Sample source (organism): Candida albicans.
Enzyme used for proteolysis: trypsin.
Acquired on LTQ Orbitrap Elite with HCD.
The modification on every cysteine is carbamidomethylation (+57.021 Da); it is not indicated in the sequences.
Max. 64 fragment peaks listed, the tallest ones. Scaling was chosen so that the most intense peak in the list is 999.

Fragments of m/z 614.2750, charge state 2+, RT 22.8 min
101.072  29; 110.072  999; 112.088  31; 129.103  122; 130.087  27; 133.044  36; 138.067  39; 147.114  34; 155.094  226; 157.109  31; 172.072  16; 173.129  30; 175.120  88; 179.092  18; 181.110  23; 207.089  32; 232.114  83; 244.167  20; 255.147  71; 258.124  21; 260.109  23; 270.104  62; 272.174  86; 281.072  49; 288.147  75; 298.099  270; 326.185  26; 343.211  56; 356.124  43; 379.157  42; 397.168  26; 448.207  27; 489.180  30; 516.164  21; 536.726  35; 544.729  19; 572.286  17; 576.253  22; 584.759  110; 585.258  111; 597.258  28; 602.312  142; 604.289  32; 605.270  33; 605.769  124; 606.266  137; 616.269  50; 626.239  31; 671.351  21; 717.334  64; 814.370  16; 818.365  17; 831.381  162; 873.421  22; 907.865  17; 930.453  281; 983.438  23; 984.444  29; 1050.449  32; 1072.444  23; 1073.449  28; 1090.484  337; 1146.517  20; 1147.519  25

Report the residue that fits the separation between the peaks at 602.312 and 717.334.
Difference 115.022, in line with aspartate (D) (residue mass 115.027).

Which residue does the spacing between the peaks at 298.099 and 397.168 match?
Gap 99.069: valine (V), residue mass 99.068.

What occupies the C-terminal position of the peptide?
Residue: arginine (R).

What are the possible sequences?
HCVNDCVAPR - 0.99

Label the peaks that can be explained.
110.072 = immonium H, 112.088 = immonium R-NH3, 133.044 = immonium C(cam), 157.109 = y1-H2O+, 175.120 = y1+, 232.114 = internal CV-CO, 255.147 = y2-NH3+, 260.109 = internal CV, 270.104 = a2+, 272.174 = y2+, 298.099 = b2+, 326.185 = y3-NH3+, 343.211 = y3+, 379.157 = b3-H2O+, 397.168 = b3+, 489.180 = internal CVND, 602.312 = y5+, 605.270 = parent-H2O++, 626.239 = b5+, 717.334 = y6+, 831.381 = y7+, 930.453 = y8+, 1073.449 = y9-NH3+, 1090.484 = y9+

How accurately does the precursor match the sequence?
Taking 614.2715 as the calculated m/z, the error equals +5.7 ppm.

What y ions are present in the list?
y1, y2, y3, y5, y6, y7, y8 and y9.